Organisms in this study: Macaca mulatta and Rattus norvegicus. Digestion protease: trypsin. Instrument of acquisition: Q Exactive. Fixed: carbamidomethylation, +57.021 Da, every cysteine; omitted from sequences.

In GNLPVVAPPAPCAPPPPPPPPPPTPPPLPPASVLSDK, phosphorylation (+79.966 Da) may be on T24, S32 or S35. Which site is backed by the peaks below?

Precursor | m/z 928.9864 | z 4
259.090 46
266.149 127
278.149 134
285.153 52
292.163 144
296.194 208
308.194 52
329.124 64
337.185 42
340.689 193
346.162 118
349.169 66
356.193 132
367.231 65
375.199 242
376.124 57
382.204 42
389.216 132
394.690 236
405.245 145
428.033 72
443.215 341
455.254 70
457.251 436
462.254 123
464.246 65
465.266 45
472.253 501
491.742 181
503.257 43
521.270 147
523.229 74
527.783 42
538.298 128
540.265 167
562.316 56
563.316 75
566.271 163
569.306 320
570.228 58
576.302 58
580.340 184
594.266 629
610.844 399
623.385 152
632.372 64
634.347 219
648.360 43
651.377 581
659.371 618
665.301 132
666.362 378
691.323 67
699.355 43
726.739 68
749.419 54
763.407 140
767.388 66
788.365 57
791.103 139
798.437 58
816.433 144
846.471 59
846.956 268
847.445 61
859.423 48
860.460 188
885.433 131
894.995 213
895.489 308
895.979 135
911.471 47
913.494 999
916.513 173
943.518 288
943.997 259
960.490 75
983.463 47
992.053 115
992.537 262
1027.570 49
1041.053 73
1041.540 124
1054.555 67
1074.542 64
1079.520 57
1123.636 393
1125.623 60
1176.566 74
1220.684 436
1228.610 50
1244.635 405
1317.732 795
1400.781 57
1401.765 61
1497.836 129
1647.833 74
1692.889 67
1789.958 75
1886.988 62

The fragment evidence, y13 2+ at 659.371, y9 at 913.494 and y13 at 1317.732, agrees with T24 but not with S32. Evidence: y13 2+ at 659.371, y9 at 913.494 and y13 at 1317.732. Fits T24. Does not fit S35. Site = T24; peptide = GNLPVVAPPAPCAPPPPPPPPPPT[+79.9663]PPPLPPASVLSDK.

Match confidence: firm
Identified fragments: internal APP = 266.149, b3 = 285.153, internal PPP = 292.163, internal PVV = 296.194, internal PPL = 308.194, internal APC = 329.124, internal APPA = 337.185, y3 = 349.169, internal PVVA = 367.231, internal PPT[+79.9663] = 376.124, b4 = 382.204, internal PPPP = 389.216, internal PPPL = 405.245, y9 2+ = 457.251, y4 = 462.254, b5-NH3 = 464.246, internal PPAPC = 523.229, y11 2+ = 562.316, b6-NH3 = 563.316, internal PPPPT[+79.9663] = 570.228, b6 = 580.340, internal PPAPCA = 594.266, y12 2+ = 610.844, a7 = 623.385, b7-NH3 = 634.347, y6 = 648.360, b7 = 651.377, y13 2+ = 659.371, y15-H3PO4 2+ = 749.419, y8-H2O = 798.437, y8 = 816.433, y17-H3PO4 2+ = 846.471, y18-H3PO4 2+ = 894.995, y9-H2O = 895.489, y9 = 913.494, b10 = 916.513, y19-H3PO4 2+ = 943.518, y18 2+ = 943.997, y20-H3PO4 2+ = 992.053, y20 2+ = 1041.053, y11 = 1123.636, y12 = 1220.684, b13 = 1244.635, y13 = 1317.732, y14-H3PO4 = 1400.781, y15-H3PO4 = 1497.836, y18 = 1886.988